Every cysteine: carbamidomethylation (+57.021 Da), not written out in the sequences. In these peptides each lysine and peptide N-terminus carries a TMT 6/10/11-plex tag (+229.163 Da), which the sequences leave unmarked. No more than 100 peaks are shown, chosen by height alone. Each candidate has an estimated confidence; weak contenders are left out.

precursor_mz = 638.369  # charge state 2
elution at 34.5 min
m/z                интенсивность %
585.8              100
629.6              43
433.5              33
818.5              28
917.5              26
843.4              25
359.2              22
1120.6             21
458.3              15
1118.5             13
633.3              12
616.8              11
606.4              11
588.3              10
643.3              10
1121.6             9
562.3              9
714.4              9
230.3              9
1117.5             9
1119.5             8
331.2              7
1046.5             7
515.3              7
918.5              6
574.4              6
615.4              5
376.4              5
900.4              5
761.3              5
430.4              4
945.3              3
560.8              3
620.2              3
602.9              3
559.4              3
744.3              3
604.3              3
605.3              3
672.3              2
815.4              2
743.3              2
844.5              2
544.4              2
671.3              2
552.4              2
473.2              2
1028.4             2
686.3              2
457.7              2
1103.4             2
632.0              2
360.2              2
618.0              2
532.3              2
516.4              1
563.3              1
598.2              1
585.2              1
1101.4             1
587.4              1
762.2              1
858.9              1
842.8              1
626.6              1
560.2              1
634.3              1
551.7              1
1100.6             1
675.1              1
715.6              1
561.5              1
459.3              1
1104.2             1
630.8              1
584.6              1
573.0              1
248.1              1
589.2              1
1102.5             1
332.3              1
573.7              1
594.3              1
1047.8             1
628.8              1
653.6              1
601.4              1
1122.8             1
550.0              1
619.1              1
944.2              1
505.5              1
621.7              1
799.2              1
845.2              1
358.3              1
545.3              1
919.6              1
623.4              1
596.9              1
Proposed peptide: EVGQAEGK
Chance of being right: 0.99
Other candidates: none found
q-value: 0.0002; From protein: Endoplasmic reticulum membrane adapter protein XK (Xk, Q9QXY7); Protein's organism: Mus musculus; Order not fixed by the main ion series: none
Explained peaks: a1 at 331.2, b1 at 359.2, b1 13C at 360.2, y1 at 376.4, a2 at 430.4, y2 at 433.5, b2 at 458.3, b2 13C at 459.3, b3 at 515.3, b3 13C at 516.4, y3-H2O at 544.4, y3-H2O 13C at 545.3, y3 at 562.3, y3 13C at 563.3, prec-H2O 2+ at 629.6, y4 at 633.3, y4 13C at 634.3, b4 at 643.3, b5 at 714.4, b5 13C at 715.6, y5 at 761.3, y5 13C at 762.2, a6 at 815.4, y6 at 818.5, b6 at 843.4, b6 13C at 844.5, b7 at 900.4, y7 at 917.5, y7 13C at 918.5

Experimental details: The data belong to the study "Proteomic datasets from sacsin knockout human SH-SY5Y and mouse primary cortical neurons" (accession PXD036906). The sample material stems from Mus musculus. Digested with trypsin. The fragmentation method was CID. Fragments were measured at unit resolution, so match them within 0.5 m/z.